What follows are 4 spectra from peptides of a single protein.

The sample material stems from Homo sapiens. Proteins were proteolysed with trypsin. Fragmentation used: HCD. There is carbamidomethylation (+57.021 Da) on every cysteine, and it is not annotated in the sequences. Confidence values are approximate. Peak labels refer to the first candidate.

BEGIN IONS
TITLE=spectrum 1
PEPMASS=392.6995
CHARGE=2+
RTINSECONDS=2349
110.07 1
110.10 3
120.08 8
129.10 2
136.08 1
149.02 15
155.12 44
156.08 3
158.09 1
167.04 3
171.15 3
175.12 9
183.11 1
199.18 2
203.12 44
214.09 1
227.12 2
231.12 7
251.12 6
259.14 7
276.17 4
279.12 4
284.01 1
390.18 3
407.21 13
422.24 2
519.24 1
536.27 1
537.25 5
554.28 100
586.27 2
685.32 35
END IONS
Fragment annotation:
120.08 immonium F
158.09 y1-17
175.12 y1
203.12 a2
231.12 b2
251.12 internal MF-28
259.14 y2-17
276.17 y2
279.12 internal MF
390.18 y3-17
407.21 y3
536.27 y4-18
537.25 y4-17
554.28 y4
685.32 y5
Possible identities: {"VMFMTR": "99%"}

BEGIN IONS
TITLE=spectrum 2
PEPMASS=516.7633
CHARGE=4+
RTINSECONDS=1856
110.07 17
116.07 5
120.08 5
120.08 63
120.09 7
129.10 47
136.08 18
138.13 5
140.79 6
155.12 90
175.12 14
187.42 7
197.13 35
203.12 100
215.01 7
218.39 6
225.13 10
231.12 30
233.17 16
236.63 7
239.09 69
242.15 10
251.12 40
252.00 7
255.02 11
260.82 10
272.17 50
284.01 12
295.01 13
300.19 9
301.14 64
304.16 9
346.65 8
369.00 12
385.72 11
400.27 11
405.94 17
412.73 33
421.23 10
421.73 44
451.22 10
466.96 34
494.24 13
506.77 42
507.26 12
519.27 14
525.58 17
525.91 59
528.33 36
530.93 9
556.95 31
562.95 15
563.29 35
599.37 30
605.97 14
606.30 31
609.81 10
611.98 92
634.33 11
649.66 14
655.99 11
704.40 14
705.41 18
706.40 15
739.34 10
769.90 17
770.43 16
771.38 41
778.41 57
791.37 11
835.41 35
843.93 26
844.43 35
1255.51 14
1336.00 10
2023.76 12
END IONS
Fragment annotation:
120.08 immonium F
175.12 y1
203.12 a2
231.12 b2
272.17 y2
300.19 y5^2
385.72 y7^2
400.27 y3
507.26 y9^2
519.27 y14^3
528.33 y4
562.95 y15^3
599.37 y5
611.98 y16^3
769.90 y14-17^2
770.43 y7
778.41 y14^2
835.41 y15-17^2
843.93 y15^2
Possible identities: {"VMFMTRPTSNEGNAQKPR": "99%"}

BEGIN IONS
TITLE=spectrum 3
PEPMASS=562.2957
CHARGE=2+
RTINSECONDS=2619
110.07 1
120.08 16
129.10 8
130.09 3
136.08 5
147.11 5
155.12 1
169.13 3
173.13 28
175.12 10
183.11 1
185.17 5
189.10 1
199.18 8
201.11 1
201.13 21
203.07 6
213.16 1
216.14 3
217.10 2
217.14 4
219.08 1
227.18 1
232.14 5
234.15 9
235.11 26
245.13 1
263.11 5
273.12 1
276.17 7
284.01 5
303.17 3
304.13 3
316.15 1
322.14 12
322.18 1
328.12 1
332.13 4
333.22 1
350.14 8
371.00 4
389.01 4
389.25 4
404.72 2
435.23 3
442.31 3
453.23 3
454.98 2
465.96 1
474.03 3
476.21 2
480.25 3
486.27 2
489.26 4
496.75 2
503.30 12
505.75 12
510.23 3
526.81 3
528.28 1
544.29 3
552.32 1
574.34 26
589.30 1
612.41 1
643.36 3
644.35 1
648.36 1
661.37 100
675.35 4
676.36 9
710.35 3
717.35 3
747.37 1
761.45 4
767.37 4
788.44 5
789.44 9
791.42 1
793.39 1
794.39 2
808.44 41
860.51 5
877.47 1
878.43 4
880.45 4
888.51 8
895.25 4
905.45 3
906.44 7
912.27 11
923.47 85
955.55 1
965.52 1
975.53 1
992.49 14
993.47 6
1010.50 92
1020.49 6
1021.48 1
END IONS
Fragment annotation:
120.08 immonium F
173.13 a2
175.12 y1
183.11 b2-18
201.13 b2
203.07 internal SN[Deamidated]
217.10 internal FS-18
235.11 internal FS
263.11 internal N[Deamidated]F
273.12 internal SAN
276.17 y2
316.15 b3
322.18 y6-18^2
332.13 internal SN[Deamidated]F-18
350.14 internal SN[Deamidated]F
389.25 y3
404.72 y7^2
453.23 y8-18^2
486.27 y4-17
496.75 y9-18^2
503.30 y4
505.75 y9^2
574.34 y5
643.36 y6-18
644.35 y6-17
661.37 y6
808.44 y7
905.45 y8-18
906.44 y8-17
923.47 y8
992.49 y9-18
993.47 y9-17
1010.50 y9
Possible identities: {"ISN[Deamidated]FSANLTR": "99%"}

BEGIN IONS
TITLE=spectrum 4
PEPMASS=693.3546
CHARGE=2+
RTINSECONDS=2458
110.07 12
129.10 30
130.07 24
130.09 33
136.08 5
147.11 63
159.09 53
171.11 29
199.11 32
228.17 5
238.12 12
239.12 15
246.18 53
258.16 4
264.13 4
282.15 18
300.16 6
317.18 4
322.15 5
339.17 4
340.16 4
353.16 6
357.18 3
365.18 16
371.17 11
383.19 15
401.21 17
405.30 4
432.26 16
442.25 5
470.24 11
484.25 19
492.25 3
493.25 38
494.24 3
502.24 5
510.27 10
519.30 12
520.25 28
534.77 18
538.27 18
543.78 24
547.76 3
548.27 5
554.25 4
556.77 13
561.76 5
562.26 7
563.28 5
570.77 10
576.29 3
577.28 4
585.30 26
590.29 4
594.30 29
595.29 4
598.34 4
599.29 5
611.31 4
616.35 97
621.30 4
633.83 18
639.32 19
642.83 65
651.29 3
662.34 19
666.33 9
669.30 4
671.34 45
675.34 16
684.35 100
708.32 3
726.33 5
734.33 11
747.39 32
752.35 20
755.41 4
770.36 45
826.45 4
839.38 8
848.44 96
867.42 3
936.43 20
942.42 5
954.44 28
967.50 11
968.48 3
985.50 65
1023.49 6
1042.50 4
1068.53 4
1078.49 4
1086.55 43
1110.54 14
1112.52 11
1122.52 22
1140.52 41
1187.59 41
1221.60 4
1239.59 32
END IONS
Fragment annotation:
110.07 immonium H
129.10 y1-18
130.09 y1-17
147.11 y1
159.09 immonium W
171.11 a2
199.11 b2
228.17 y2-18
239.12 internal TH
246.18 y2
282.15 b3-18
300.16 b3
322.15 internal TTH-18
340.16 internal TTH
353.16 internal PSW-18
371.17 internal PSW
383.19 b4-18
401.21 b4
432.26 y3
470.24 internal PSWV
484.25 y8-18^2
493.25 y8^2
510.27 a5
519.30 y4
520.25 b5-18
534.77 y9-18^2
538.27 b5
543.78 y9^2
561.76 b10-18^2
562.26 b10-18^2 isotope
570.77 b10^2
585.30 y10-18^2
594.30 y10^2
598.34 y5-18
616.35 y5
621.30 b6-18
633.83 y11-18^2
639.32 b6
642.83 y11^2
684.35 precursor-18^2
747.39 y6
752.35 b7-18
770.36 b7
848.44 y7
867.42 b8
936.43 b9-18
954.44 b9
967.50 y8-18
968.48 y8-17
985.50 y8
1068.53 y9-18
1086.55 y9
1122.52 b10-18
1140.52 b10
1187.59 y10
1239.59 b11
Possible identities: {"TPTTHTMPSWVK": "99%"}

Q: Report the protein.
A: Neuronal acetylcholine receptor subunit alpha-3 (CHRNA3, P32297).

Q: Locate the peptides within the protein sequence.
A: TPTTHTMPSWVK (332-343), VMFMTR (353-358), VMFMTRPTSNEGNAQKPR (353-370), ISNFSANLTR (412-421).

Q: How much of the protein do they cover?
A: 40 of 505 residues covered (8%).